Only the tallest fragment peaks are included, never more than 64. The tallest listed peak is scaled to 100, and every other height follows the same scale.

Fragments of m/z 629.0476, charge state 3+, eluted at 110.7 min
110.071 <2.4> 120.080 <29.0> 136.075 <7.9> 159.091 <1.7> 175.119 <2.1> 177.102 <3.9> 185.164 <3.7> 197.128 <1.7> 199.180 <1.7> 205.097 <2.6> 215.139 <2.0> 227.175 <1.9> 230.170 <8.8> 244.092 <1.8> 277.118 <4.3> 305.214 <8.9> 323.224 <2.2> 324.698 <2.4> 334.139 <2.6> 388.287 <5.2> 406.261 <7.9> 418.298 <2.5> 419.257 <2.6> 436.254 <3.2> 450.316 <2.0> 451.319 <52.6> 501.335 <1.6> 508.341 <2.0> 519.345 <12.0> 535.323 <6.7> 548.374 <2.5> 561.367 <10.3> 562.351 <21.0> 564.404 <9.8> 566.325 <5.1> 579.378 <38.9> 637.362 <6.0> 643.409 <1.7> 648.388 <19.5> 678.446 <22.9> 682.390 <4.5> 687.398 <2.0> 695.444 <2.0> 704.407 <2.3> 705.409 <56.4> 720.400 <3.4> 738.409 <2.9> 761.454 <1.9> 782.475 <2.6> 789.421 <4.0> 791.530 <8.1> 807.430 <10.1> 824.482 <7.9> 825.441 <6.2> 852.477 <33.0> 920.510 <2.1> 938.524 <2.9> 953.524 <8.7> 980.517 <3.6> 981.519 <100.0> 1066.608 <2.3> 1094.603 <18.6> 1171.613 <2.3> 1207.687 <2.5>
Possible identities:
1) (+304.21)-TIEGFEILVQK(+304.21) [near certain]
PTMs: a TMTpro tag on the N-terminus and a TMTpro tag on K11
Elemental formula: C75[13C]14H147N15[15N]4O24
Intensity explained: 78%
Bond coverage: 10 of 10
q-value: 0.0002
Protein match: Myotubularin (Mtm1, Q9Z2C5)
Protein's organism: Mus musculus
Order taken from the database: none
Peaks accounted for: y1 at 451.319, y2 at 579.378, y3 at 678.446, y4 at 791.530, b1 at 406.261, b2 at 519.345, b3 at 648.388, b4 at 705.409, b5 at 852.477, b6 at 981.519, b7 at 1094.603, b8 at 1207.687, y2-H2O at 561.367, y2-NH3 at 562.351, b2-H2O at 501.335, b4-H2O at 687.398, a5 at 824.482, a6 at 953.524, a7 at 1066.608, internal-GF-CO at 177.102, internal-IL-CO at 199.180, internal-GF at 205.097, internal-IL at 227.175, internal-FE at 277.118, internal-EGF at 334.139, F immonium at 120.080, cleaved tag at 305.214

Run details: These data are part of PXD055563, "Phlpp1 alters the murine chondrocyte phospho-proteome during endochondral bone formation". Sample origin: Mus musculus. The sample: material: chondrocytes; extract: total protein (unenriched); fraction: 11. Cleavage enzyme: trypsin. Spectra were acquired on Orbitrap Fusion Lumos.